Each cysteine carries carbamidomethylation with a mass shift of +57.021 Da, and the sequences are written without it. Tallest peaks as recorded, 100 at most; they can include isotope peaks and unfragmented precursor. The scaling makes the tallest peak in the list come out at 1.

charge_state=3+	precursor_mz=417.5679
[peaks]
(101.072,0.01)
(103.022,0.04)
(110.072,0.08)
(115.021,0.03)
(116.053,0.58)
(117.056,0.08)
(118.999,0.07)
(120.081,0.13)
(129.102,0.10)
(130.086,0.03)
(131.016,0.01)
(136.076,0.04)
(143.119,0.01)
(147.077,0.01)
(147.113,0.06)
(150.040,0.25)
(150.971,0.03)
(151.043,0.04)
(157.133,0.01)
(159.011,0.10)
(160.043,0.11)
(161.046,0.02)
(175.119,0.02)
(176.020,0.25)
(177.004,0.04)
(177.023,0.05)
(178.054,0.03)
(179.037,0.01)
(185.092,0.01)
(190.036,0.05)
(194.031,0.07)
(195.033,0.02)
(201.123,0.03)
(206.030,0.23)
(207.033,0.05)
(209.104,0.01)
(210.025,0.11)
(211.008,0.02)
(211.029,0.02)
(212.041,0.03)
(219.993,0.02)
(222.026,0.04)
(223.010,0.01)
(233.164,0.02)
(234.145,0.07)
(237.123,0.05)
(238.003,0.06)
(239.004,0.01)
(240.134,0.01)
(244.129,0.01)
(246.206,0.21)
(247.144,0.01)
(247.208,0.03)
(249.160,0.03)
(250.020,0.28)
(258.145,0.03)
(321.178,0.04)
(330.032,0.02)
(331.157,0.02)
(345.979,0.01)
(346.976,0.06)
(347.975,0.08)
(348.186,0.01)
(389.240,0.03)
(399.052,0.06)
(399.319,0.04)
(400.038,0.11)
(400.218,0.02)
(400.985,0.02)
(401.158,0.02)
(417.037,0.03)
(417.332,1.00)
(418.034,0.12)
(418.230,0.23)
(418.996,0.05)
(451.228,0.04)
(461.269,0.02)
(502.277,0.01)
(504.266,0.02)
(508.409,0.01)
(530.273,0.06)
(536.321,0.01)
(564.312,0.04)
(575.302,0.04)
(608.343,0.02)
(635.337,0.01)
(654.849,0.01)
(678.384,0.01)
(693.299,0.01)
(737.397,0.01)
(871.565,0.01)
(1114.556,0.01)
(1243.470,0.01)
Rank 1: RPFEIFINSK
How sure: fairly high
Could also be: none
Mods: none | Elemental formula: C59H91N15O15 | Theoretical neutral mass: 1249.6819 Da | Precursor mass error: -0.0 ppm | Share of listed intensity explained: 9% | Neutral mass: 1249.682 Da
Fragment assignments:
120.081  immonium F
129.102  y1-H2O
130.086  y1-NH3
147.113  y1
234.145  y2
331.157  y3-NH3
348.186  y3
461.269  y4
502.277  a4
530.273  b4
608.343  y5

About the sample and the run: For digestion, trypsin was used. MS used: Orbitrap Fusion. Note that fragments of known charge are reported as if singly charged.